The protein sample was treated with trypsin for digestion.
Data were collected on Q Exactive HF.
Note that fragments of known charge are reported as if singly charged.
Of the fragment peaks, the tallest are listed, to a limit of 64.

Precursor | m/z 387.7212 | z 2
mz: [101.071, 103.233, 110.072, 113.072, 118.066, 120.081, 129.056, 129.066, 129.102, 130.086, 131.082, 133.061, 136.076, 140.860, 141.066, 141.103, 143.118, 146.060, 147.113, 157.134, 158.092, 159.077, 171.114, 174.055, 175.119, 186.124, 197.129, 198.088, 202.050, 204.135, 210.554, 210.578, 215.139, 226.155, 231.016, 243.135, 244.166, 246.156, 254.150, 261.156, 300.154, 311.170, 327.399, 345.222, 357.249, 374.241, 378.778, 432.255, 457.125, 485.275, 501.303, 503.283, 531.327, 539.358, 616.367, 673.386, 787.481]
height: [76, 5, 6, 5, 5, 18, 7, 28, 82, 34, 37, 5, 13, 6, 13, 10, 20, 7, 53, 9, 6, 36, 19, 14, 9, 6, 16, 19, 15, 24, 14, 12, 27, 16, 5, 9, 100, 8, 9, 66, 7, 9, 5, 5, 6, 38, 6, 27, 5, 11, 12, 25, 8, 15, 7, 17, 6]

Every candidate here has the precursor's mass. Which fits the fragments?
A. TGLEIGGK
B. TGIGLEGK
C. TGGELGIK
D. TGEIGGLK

TGLEIGGK, choice A. Matched fragment ions of the b and y series: 8 for A, 6 for B, 4 for C and 6 for D.

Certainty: secure
Peaks accounted for: y1 (147.113) | y2 (204.135) | y3 (261.156) | y4 (374.241) | y5 (503.283) | y6 (616.367) | y7 (673.386) | b2 (159.077) | y1-H2O (129.102) | y1-NH3 (130.086) | y2-H2O (186.124) | y5-H2O (485.275) | b2-H2O (141.066) | b3-H2O (254.150) | a2 (131.082) | a3 (244.166) | internal GL-CO (143.118) | internal GL (171.114) | internal LE-CO (215.139) | internal LE (243.135) | internal GLE (300.154)